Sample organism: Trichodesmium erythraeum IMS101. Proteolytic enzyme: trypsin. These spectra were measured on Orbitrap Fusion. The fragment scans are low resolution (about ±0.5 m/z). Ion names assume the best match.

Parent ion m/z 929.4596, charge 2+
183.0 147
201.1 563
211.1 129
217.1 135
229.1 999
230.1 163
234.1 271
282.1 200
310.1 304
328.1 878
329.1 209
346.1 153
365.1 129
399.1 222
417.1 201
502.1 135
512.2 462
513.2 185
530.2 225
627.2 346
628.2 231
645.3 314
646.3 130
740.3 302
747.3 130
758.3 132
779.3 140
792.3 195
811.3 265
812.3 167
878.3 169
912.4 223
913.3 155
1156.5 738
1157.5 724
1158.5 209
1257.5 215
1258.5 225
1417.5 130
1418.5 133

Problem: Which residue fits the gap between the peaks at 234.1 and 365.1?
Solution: The gap comes to 131.0. The residue that fits is methionine (M), residue mass 131.0.

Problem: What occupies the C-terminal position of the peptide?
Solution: It is lysine (K).

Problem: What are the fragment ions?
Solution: y2 (234.1), y3 (365.1), y4 (512.2), y5 (627.2), y6 (740.3), y7 (811.3), y8 (912.4), y9^2+ (530.2), y10 (1156.5), y11 (1257.5), y12 (1417.5), b2 (229.1), b3 (328.1), y2-17 (217.1), b2-18 (211.1), b3-18 (310.1), a2 (201.1), y4 isotope (513.2), y7 isotope (812.3), y8 isotope (913.3), y12 isotope (1418.5)

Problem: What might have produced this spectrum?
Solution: EVVLC(cam)TPFTALDFMSK
Probability correct: 0.99

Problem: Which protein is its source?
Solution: Triosephosphate isomerase (tpiA, Q115Y7), residues 38 to 53.

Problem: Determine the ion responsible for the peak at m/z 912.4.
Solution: The peak at m/z 912.4 comes from y8, that is, the last 8 residues (TALDFMSK), charge 1+.

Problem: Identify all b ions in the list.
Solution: b2 and b3.

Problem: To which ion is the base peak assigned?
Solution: That's b2 at m/z 229.1, in other words the first 2 residues (EV), charge 1+.